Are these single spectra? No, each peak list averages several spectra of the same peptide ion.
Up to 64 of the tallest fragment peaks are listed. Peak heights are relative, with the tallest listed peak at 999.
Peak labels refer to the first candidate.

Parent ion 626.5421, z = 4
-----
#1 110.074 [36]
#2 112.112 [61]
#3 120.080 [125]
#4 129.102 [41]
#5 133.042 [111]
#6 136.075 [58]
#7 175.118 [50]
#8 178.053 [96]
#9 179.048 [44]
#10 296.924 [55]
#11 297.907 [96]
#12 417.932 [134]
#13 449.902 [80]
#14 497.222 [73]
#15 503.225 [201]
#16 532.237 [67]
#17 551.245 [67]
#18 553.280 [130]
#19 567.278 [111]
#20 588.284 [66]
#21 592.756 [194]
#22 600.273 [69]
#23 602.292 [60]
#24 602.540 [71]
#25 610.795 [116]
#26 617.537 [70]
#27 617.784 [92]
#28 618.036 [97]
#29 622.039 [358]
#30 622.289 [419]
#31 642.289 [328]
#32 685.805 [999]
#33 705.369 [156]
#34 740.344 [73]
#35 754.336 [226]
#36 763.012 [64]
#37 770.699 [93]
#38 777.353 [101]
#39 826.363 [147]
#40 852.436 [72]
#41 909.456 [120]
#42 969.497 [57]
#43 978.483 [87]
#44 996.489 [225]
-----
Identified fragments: 685.81 y13++ | 622.29 precursor-NH3++++ | 622.04 precursor-H2O++++ | 642.29 y12++ | 754.34 y14++ | 996.49 b10 | 503.23 y14+++ | 592.76 y11++ | 705.37 b7 | 826.36 y16++ | 120.08 imm. F | 909.46 b9 | 610.80 b12++ | 567.28 b11++ | 133.04 imm. C(cam) | 978.48 b10-H2O | 740.34 b14++ | 852.44 b8 | 600.27 y17+++ | 532.24 y15+++ | 551.25 y16+++ | 136.08 imm. Y | 175.12 y1
Assignment: YRGLTGGFGSHSVC(cam)GGFRAGSC(cam)GR [0.90]
Modifications: carbamidomethylation on C14 and carbamidomethylation on C22
Formula: C104H159N37O32S2
Matched intensity: 73%
Residues whose order the peaks leave open: Y1-G7, G15-G23

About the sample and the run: The biological source of the sample is Homo sapiens. Tandem mass spectra were obtained by HCD.